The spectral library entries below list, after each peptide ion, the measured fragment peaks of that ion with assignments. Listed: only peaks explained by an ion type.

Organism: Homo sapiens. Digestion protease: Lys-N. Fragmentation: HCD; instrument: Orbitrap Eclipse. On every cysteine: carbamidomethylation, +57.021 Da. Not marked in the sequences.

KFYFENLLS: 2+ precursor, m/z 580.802
120.081(23) imm(F)
136.075(13) imm(Y)
201.124(12) y2-H2O
219.133(20) y2
244.093(11) internal-EN
311.137(17) internal-FY
357.178(11) internal-ENL
391.159(12) internal-FEN
439.235(13) b3
471.734(10) b7++
586.300(23) b4
715.349(30) b5
812.352(47) b6-NH3
829.386(100) b6
914.475(27) a7
925.452(21) b7-NH3
942.464(93) b7
Probability: 99%

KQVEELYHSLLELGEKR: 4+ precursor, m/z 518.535
136.076(23) imm(Y)
143.598(9) y2-NH3++
175.119(25) y1
183.113(14) internal-SL-H2O
201.124(18) internal-SL
207.627(9) y3-H2O++
240.133(20) b2-NH3
245.142(22) y4++
301.683(45) y5++
303.214(28) y2
394.559(17) y10+++
422.749(11) y7++
432.255(10) y3
479.291(9) y8++
489.277(100) y4
514.273(37) b8++
522.799(18) y9++
548.774(17) b9-H2O++
549.271(25) b9-NH3++
557.779(26) b9++
582.328(9) y10-H2O++
591.334(35) y10++
602.359(55) y5
605.318(20) b10-H2O++
614.319(33) b5
662.342(10) b11-NH3++
662.849(11) b11-NH3++ isotope
670.864(26) b11++
726.883(10) b12-NH3++
727.395(22) b6
731.406(35) y6
735.386(18) b12++
793.941(9) y13++
844.488(20) y7
858.454(22) y14++
890.465(15) b7
1044.609(28) y9
Probability: 99%